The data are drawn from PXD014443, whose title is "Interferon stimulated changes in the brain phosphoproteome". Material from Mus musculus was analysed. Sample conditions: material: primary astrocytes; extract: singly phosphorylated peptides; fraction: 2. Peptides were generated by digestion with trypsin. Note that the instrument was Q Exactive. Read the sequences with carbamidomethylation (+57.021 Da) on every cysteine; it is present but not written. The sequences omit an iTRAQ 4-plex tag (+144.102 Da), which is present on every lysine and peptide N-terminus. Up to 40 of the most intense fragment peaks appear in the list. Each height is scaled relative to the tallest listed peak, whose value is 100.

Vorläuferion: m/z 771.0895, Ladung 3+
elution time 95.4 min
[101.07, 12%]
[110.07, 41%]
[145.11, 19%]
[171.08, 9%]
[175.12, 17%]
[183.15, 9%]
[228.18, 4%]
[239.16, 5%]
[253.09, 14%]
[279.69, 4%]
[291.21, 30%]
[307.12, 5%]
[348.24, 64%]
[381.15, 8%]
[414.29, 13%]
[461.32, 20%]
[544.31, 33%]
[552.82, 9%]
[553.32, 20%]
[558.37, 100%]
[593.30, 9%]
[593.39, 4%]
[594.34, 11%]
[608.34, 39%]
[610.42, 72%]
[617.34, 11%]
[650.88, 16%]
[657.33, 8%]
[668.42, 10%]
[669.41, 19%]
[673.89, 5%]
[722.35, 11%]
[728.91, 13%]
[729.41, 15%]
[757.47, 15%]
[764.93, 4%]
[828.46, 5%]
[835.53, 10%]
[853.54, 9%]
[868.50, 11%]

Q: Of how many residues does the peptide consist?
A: 17 amino acid residues.

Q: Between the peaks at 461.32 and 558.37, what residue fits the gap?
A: The interval measures 97.05 and matches proline (P), residue mass 97.05.

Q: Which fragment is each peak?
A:
- y1, 291.21
- y2, 348.24
- y3, 461.32
- y4, 558.37
- y4^2, 279.69
- y6, 757.47
- b2, 414.29
- b8^2, 593.30
- b9^2, 657.33
- y5-17, 669.41
- y7-17, 868.50
- b4-98, 610.42
- b6-98, 835.53
- b8-98^2, 544.31
- b9-98^2, 608.34
- b11-98^2, 728.91
- b13-98^2, 828.46
- internal HD, 253.09
- internal QHD, 381.15
- imm. Q, 101.07
- imm. H, 110.07
- cleaved tag, 145.11
- b11-98^2 iso1, 729.41

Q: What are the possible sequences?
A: LRLT[Phospho]PQHDQIQAQPLGK, confident, 99%

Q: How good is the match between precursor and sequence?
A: The m/z calculates to 771.0890, so the error is +0.6 ppm.

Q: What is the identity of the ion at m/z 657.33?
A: The signal at m/z 657.33 is annotated b9^2: the first 9 residues (LRLTPQHDQ), charge 2+.

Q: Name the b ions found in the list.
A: b2, b8 and b9.

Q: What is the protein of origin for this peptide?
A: mRNA-decapping enzyme 1A (Dcp1a, Q91YD3), residues 417 to 433.